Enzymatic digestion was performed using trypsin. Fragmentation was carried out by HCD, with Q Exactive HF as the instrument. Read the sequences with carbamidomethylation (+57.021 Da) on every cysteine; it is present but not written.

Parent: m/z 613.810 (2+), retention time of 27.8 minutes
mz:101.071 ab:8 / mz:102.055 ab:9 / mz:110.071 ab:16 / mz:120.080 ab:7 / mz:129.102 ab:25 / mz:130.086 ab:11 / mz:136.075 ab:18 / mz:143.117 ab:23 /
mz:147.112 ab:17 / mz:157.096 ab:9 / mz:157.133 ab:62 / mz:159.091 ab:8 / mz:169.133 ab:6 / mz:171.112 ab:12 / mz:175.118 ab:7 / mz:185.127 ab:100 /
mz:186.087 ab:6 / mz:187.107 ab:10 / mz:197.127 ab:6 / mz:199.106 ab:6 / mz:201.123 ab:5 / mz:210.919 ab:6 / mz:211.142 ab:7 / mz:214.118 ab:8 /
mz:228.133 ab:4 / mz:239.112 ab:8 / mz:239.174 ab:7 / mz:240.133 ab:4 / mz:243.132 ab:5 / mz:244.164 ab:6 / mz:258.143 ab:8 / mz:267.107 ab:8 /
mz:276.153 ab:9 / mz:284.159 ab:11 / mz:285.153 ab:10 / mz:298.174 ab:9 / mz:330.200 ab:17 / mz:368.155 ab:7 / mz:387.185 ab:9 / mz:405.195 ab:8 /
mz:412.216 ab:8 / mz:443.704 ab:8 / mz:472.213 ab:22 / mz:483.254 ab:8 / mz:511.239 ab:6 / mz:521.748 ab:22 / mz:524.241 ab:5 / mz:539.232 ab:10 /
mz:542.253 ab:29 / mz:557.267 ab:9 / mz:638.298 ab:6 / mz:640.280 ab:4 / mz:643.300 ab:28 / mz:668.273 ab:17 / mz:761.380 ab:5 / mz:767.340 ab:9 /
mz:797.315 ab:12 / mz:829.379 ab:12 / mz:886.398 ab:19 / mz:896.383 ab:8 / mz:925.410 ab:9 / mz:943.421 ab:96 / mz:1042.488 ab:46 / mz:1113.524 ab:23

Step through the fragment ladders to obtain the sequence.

Since the precursor at m/z 613.810 has charge 2+, its neutral mass is 1225.605 Da.

y ladder, starting at 19.018 for water plus a proton, read from the C-terminus:
y1 147.112: +128.094 = K
y2 276.153: +129.041 = E
y3 405.195: +129.042 = E
y4 542.253: +137.058 = H
y5 643.300: +101.047 = T
y6 829.379: +186.079 = W
y7 886.398: +57.019 = G
y8 943.421: +57.023 = G
y9 1042.488: +99.067 = V
y10 1113.524: +71.036 = A
From the end of the y ladder to the whole peptide (MH+): 113.09 = L/I

The peptide in the match is IAVGGWTHEEK, at 1225.609 Da by calculation. The steps do not tell L from I, so the letters chosen there are not shown by the ladders.

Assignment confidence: 99%
Peak assignments:
m/z 102.055: imm. E
m/z 110.071: imm. H
m/z 129.102: y1-H2O
m/z 130.086: y1-NH3
m/z 143.117: int(AV-CO)
m/z 147.112: y1
m/z 157.096: int(VG)
m/z 157.133: a2
m/z 159.091: imm. W
m/z 171.112: int(AV)
m/z 185.127: b2
m/z 214.118: int(VGG)
m/z 228.133: int(AVG)
m/z 239.112: int(TH)
m/z 258.143: y2-H2O
m/z 267.107: int(HE)
m/z 276.153: y2
m/z 285.153: int(AVGG)
m/z 368.155: int(THE)
m/z 387.185: y3-H2O
m/z 405.195: y3
m/z 443.704: y7++
m/z 472.213: y8++
m/z 521.748: y9++
m/z 524.241: y4-H2O
m/z 542.253: y4
m/z 557.267: y10++
m/z 643.300: y5
m/z 829.379: y6
m/z 886.398: y7
m/z 925.410: y8-H2O
m/z 943.421: y8
m/z 1042.488: y9
m/z 1113.524: y10